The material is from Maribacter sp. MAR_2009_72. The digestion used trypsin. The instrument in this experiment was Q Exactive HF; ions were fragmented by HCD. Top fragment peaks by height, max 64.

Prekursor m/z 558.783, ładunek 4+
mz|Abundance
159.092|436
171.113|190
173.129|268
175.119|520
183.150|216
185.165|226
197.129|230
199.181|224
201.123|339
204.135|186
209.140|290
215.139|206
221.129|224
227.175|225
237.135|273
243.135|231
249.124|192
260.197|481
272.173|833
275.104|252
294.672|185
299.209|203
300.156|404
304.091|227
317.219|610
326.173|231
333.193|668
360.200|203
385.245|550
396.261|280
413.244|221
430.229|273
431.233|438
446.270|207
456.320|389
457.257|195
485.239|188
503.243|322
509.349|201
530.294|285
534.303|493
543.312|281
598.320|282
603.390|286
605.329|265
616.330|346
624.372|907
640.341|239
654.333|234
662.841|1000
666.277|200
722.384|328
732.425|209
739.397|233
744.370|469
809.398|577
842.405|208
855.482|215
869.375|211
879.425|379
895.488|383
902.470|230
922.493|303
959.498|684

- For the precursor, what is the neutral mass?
  The calculation (m/z − 1.00728) × 4 returns 2231.103 Da.

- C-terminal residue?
  K, lysine.

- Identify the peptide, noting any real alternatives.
  SDKATLEYN[Deamidated]GEKYEFPVIK, probability 99%

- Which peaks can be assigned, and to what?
  - y2, 260.197
- b6-NH3^2, 300.156
- y4, 456.320
- b5-H2O, 485.239
- b5, 503.243
- b6-H2O, 598.320
- y5, 603.390
- y10^2, 605.329
- b6, 616.330
- y11-NH3^2, 654.333
- y11^2, 662.841
- y6, 732.425
- y12^2, 744.370
- y7, 895.488